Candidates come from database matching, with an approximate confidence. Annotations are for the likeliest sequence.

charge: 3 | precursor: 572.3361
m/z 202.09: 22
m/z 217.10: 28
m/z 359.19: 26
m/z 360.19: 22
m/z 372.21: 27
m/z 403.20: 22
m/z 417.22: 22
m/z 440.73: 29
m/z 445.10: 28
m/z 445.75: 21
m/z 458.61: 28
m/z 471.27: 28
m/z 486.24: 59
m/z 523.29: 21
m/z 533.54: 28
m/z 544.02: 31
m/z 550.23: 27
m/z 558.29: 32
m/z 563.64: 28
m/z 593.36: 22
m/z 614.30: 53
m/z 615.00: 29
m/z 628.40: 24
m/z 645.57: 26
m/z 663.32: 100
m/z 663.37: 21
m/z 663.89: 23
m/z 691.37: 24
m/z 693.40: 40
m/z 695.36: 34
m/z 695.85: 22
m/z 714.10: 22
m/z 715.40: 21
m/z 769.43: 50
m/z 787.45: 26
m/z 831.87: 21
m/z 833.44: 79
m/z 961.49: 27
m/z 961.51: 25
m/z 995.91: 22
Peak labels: 403.20 = y3 | 202.09 = y3^2+ | 550.23 = y4 | 663.32 = y5 | 833.44 = y7 | 417.22 = y7^2+ | 961.49 = y8 | 695.36 = y12^2+
Proposed peptides:
1. LLVPFLAQGLLM(+15.99)LDR, probability 0.90
Modified residues: oxidation on M12 | Bonds covered: 6 of 14 | Observed mass: 1713.986 Da

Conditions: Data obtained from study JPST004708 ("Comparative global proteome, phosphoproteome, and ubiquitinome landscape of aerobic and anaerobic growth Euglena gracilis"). Taxon: Euglena gracilis. Recorded for this sample: strain: NIES-48; material: cells; treatment: aerobic; medium: nitrogen-free modified Cramer-Myers medium pH 3.5; extract: K-epsilon-GG ubiquitin remnant peptide enrichment; method: timsTOF HT, 60 min gradient, DDA. Cleavage enzyme: trypsin. Fragments were measured at unit resolution, so match them within 0.5 m/z.